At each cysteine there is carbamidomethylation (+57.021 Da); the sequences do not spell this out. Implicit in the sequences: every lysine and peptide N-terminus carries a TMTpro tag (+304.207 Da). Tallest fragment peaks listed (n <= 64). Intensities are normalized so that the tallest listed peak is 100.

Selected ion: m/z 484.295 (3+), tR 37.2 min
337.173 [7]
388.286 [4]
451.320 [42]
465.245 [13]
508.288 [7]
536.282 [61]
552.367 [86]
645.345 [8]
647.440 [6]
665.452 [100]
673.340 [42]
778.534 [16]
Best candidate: CAHILTK 0.99
Modifications: only the fixed ones; Calculated mass: 1449.8623 Da; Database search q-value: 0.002; Source protein: Coatomer subunit gamma-1 (COPG1, Q9Y678); Precursor neutral mass: 1449.863 Da
Peak identities: y1 451.32, y2 552.37, y3 665.45, y4 778.53, b1 465.25, b2 536.28, b3 673.34, b3++ 337.17, y3-H2O 647.44, a2 508.29, a3 645.35

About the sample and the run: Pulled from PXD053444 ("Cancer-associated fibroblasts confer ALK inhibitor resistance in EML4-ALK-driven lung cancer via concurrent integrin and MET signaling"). The sample material stems from Homo sapiens. Sample details: run type: fraction series; extract: whole proteome (no phospho-enrichment); tmt channels: vehicle (DMSO) or ALK inhibitor (AL1), monoculture or coculture with fibroblasts, 4 replicates each; fraction: 21. The protease here was trypsin. Instrument used: Q Exactive.